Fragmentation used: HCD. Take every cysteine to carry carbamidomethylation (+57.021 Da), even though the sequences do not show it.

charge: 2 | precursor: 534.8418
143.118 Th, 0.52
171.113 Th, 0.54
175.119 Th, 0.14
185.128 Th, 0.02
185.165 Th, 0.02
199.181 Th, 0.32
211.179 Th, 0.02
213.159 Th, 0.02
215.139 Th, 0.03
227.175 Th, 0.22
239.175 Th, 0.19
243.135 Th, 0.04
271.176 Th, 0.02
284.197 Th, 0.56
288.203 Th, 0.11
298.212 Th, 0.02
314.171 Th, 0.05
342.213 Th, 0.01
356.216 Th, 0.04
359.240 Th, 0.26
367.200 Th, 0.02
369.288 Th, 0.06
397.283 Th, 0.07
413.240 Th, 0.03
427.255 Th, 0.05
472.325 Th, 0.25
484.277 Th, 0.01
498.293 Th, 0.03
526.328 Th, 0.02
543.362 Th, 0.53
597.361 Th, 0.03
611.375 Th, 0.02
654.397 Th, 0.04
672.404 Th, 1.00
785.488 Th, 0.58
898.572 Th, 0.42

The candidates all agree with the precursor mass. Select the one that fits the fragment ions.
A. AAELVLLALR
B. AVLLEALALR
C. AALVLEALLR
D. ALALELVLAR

AVLLEALALR, candidate B. The b and y ion matches total 6 for A, 13 for B, 4 for C and 5 for D.

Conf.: 99%
Peak assignments: a2 = 143.118; b2 = 171.113; y1 = 175.119; int. AL = 185.128; int. VL-CO = 185.165; int. LL-CO = 199.181; int. VL = 213.159; int. LE-CO = 215.139; int. LL = 227.175; int. LE = 243.135; y2-NH3 = 271.176; b3 = 284.197; y2 = 288.203; int. LAL = 298.212; int. LEA = 314.171; y3-NH3 = 342.213; int. LLE = 356.216; y3 = 359.240; a4 = 369.288; b4 = 397.283; int. LLEA = 427.255; y4 = 472.325; b5 = 526.328; y5 = 543.362; b6 = 597.361; y6-H2O = 654.397; y6 = 672.404; y7 = 785.488; y8 = 898.572